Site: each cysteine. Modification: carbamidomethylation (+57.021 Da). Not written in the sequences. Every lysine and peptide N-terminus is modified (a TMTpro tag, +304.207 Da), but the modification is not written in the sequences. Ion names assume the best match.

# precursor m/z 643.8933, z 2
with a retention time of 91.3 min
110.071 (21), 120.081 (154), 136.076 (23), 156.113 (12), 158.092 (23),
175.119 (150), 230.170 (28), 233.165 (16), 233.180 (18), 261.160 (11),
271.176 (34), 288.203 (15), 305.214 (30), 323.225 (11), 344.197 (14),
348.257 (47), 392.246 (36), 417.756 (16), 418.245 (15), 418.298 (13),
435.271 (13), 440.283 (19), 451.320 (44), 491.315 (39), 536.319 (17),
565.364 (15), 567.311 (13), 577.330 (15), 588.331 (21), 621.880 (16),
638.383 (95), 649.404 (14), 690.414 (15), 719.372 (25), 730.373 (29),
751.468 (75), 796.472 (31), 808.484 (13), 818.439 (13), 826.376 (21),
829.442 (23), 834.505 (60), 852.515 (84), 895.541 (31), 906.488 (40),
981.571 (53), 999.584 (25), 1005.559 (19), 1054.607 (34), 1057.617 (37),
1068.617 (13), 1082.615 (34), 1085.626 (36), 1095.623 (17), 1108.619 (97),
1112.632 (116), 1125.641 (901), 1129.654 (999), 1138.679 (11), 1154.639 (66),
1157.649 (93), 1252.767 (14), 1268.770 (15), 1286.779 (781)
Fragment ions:
- 175.119: y1
- 288.203: y2
- 435.271: y3
- 536.319: y4
- 649.404: y5
- 796.472: y6
- 895.541: y7
- 392.246: b1
- 491.315: b2
- 638.383: b3
- 751.468: b4
- 852.515: b5
- 999.584: b6
- 158.092: y1-NH3
- 271.176: y2-NH3
- 418.245: y3-NH3
- 834.505: b5-H2O
- 981.571: b6-H2O
- 1286.779: prec
- 120.081: immonium F
- 305.214: whole tag
Best hit: SVFLTFLR (prob. 99%)
Theoretical neutral mass: 1285.7719 Da
Precursor error: +0.1 ppm
Share of listed intensity explained: 37%
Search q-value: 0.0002
Taxon: Rattus norvegicus
Neutral mass: 1285.772 Da

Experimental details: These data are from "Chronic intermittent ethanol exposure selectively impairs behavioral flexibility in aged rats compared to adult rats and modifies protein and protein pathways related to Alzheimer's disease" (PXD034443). Sample origin: Rattus norvegicus. Sample conditions: material: hippocampus; time: aged (70 weeks old at start); tmt mix: ethanol gavage and water gavage rats; fraction: 4. The proteins had been digested by trypsin. Acquisition instrument: Q Exactive HF.